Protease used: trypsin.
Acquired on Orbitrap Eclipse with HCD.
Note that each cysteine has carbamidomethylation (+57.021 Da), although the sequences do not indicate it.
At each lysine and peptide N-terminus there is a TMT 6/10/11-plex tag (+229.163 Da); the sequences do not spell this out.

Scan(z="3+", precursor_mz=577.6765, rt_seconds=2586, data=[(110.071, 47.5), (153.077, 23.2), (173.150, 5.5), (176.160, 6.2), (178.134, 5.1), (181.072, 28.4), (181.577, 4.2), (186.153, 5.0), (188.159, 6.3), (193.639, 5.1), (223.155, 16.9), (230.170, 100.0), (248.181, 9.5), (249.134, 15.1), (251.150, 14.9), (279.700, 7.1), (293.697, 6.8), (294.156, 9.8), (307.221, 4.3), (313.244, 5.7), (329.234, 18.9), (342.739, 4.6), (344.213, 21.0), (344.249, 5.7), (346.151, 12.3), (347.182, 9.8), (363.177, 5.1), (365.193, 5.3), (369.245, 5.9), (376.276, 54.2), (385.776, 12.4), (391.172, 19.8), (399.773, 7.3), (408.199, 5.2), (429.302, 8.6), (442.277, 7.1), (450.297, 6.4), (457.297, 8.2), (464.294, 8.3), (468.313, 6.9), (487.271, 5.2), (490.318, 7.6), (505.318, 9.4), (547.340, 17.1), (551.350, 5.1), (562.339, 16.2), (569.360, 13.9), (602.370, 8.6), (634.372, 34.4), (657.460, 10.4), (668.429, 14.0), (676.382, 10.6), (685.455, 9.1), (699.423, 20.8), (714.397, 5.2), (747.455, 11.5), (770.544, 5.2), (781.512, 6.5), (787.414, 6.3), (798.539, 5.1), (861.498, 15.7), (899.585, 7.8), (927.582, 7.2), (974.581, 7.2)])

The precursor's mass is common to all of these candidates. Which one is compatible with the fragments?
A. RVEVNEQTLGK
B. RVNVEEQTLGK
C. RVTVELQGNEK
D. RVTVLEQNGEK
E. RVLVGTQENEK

Option D: RVTVLEQNGEK. Matched b and y ions stand at 2 for A, 2 for B, 8 for C, 11 for D and 3 for E.

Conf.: 0.99
Matched peaks: 193.639 (b1²⁺); 230.170 (whole tag); 293.697 (b3²⁺); 376.276 (y1); 399.773 (b5²⁺); 464.294 (b6²⁺); 468.313 (b2-NH3); 505.318 (y2); 562.339 (y3); 569.360 (b3-NH3); 657.460 (a4); 668.429 (b4-NH3); 676.382 (y4); 685.455 (b4); 770.544 (a5); 781.512 (b5-NH3); 787.414 (y5-NH3); 798.539 (b5); 899.585 (a6); 927.582 (b6)